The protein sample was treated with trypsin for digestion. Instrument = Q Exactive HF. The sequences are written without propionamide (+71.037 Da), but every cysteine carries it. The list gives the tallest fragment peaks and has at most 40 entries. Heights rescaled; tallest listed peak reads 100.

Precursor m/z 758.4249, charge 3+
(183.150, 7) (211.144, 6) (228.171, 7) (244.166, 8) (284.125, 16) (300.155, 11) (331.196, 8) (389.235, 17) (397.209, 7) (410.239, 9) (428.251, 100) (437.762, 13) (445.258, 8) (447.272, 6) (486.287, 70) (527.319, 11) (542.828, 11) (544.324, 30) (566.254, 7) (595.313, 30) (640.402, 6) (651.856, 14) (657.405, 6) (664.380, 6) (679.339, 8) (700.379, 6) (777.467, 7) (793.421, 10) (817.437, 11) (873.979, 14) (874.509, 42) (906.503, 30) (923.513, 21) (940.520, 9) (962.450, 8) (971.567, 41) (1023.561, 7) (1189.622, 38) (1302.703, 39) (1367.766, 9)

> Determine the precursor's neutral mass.
Evaluating 3 × (m/z − 1.00728) gives 2272.253 Da.

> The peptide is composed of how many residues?
Residues: 21.

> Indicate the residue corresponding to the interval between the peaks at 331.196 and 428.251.
It works out to 97.055, which fits proline (P) (residue mass 97.053).

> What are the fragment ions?
331.196 = y3+ +PSK | 428.251 = y4+ +P | 640.402 = y6+ +LV | 777.467 = y7+ +H | 389.235 = y7++ | 874.509 = y8+ +P | 437.762 = y8++ | 971.567 = y9+ +P | 486.287 = y9++ | 542.828 = y10++ +L | 1367.766 = y13+ +PAD | 1023.561 = y19++ | 228.171 = b2+ +VK | 527.319 = b5+ +LEG | 664.380 = b6+ +H | 793.421 = b7+ +E | 397.209 = b7++ | 906.503 = b8+ +L | 1189.622 = b11+ +PAD | 595.313 = b11++ | 1302.703 = b12+ +L | 651.856 = b12++ | 700.379 = b13++ +P | 817.437 = b15++ +PH | 873.979 = b16++ +L | 923.513 = b17++ +V | 410.239 = y4-H2O+ | 211.144 = b2-NH3+ | 284.125 = int(PAD) | 300.155 = int(LEG) | 445.258 = int(LPPH) | 447.272 = int(PHLV) | 544.324 = int(PPHLV)

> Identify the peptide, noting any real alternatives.
VKLEGHELPADLPPHLVPPSK
How sure: 99%
Other contenders: n/a

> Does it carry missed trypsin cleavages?
n = 1; after K2.

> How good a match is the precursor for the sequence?
Calc. m/z 758.4266, error -2.2 ppm.